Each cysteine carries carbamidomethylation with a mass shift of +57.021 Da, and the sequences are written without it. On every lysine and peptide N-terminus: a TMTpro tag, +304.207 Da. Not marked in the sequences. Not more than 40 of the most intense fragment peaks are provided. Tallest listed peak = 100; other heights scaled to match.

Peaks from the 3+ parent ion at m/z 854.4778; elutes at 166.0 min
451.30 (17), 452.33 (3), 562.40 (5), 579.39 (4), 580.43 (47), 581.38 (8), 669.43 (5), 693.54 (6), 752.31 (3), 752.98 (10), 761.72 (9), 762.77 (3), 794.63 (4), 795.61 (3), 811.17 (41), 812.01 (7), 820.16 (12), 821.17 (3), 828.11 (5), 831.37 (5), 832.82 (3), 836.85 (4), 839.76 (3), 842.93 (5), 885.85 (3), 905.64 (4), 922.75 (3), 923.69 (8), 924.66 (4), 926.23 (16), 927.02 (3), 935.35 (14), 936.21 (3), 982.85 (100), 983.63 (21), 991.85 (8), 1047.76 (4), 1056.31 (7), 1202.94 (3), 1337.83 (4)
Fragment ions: [(451.30, "y1"), (580.43, "y2"), (693.54, "y3"), (794.63, "y4"), (923.69, "y5"), (1337.83, "b8"), (669.43, "b8++"), (820.16, "b11++"), (991.85, "b14++"), (1056.31, "b15++"), (905.64, "y5-H2O"), (761.72, "b10-H2O++"), (811.17, "b11-H2O++"), (926.23, "b13-H2O++"), (982.85, "b14-H2O++"), (935.35, "b13++ or y13-H2O++"), (452.33, "y1 isotope"), (581.38, "y2 isotope"), (924.66, "y5 isotope")]
Candidate peptides:
1) LQECIELFTTVETLEK | 90%
Monoisotopic mass: 2560.3955 Da; Share of listed intensity explained: 76%; Protein match: Ubiquitin carboxyl-terminal hydrolase 11 (USP11, P51784); Position in protein: 781-796; Residues whose order the peaks leave open: L1-F8, T9-V11

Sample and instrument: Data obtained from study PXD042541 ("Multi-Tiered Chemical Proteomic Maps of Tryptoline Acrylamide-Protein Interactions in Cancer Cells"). The biological source of the sample is Homo sapiens. Sample conditions: strain: Ramos; material: cells. Digested with trypsin. The data were collected using CID fragmentation. Expect fragment mass errors of up to 0.5 m/z.